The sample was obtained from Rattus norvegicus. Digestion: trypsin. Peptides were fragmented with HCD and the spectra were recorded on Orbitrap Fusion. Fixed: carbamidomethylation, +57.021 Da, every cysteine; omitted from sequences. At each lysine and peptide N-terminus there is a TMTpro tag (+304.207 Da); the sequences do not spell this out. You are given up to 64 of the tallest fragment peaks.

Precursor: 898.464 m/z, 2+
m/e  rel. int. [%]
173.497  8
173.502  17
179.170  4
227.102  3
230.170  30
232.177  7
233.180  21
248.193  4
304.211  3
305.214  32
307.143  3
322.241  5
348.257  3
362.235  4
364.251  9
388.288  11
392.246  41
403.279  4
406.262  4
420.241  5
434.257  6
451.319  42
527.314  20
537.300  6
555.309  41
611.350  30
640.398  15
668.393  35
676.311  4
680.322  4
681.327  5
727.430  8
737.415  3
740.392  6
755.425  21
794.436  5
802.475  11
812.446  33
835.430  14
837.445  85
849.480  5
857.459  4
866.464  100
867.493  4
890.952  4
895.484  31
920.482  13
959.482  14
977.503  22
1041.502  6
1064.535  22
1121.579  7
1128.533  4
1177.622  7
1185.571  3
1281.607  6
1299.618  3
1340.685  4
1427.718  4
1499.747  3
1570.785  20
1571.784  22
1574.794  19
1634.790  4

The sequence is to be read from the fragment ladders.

Precursor neutral mass is 1794.913 Da (m/z 898.464, charge state 2+).

For the y series, read from the C-terminus and start from water plus a proton (19.018):
y1 451.319: +432.301 = K(+304.21)
y2 611.350: +160.031 = C(+57.02)
y3 740.392: +129.042 = E
y4 837.445: +97.053 = P
y6 1041.502: +204.057 = a gap (could be G + M(+15.99), in either order)
y7 1128.533: +87.031 = S
Final y -> MH+: 667.39 = residues left unassigned

Start at 1.007 (a proton) and follow the b series from the N-terminus:
b1 392.246: +391.239 = S with the terminal +304.21
b2 555.309: +163.063 = Y
b3 668.393: +113.084 = L/I
b4 755.425: +87.032 = S
b5 812.446: +57.021 = G
b6 959.482: +147.036 = M(+15.99)
b8 1185.571: +226.089 = a gap (could be E + P, in either order)
From the final b ion to the full peptide (MH+, water subtracted): 592.34 = a gap (could be C(+57.02) + K(+304.21), in either order)

This spectrum was matched to SYLSGM[Oxidation]PECK, which has a computed mass of 1794.914 Da. Caveat: nothing in these steps tells L from I.

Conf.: firm
Fragment ions: 227.102 PE internal | 305.214 tag ion | 364.251 a1 | 392.246 b1 | 451.319 y1 | 527.314 a2 | 537.300 b2-H2O | 555.309 b2 | 611.350 y2 | 640.398 a3 | 668.393 b3 | 727.430 a4 | 737.415 b4-H2O | 740.392 y3 | 755.425 b4 | 794.436 b5-H2O | 812.446 b5 | 837.445 y4 | 866.464 prec-CH4SO++ | 895.484 b6-CH4SO | 920.482 y5-CH4SO | 959.482 b6 | 977.503 y6-CH4SO | 1041.502 y6 | 1064.535 y7-CH4SO | 1121.579 b8-CH4SO | 1128.533 y7 | 1177.622 y8-CH4SO | 1185.571 b8 | 1281.607 b9-CH4SO | 1340.685 y9-CH4SO